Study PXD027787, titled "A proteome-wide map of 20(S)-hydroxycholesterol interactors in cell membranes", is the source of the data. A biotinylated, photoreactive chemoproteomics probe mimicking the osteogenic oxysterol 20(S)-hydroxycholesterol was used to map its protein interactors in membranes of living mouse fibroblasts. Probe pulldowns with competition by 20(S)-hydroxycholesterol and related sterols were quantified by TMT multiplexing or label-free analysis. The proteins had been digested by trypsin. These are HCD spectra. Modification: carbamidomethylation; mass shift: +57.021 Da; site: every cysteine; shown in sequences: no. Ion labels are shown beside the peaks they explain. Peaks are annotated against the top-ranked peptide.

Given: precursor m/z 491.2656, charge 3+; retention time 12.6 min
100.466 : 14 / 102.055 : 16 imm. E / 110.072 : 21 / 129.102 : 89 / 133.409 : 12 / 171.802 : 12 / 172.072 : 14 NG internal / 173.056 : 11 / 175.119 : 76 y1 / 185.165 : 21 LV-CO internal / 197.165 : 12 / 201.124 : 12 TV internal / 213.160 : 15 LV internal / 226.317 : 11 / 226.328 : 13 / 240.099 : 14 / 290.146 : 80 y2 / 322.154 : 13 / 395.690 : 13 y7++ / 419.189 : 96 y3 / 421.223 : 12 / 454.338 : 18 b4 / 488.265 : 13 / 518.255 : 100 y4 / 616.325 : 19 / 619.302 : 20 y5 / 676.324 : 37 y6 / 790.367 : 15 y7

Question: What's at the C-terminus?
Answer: Arginine, R.

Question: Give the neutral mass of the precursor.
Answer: It is 1470.775 Da, since (m/z − 1.00728) × 3 gives that value.

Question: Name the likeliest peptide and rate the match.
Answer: KLVINGGNGTVEDR (confident, 99%)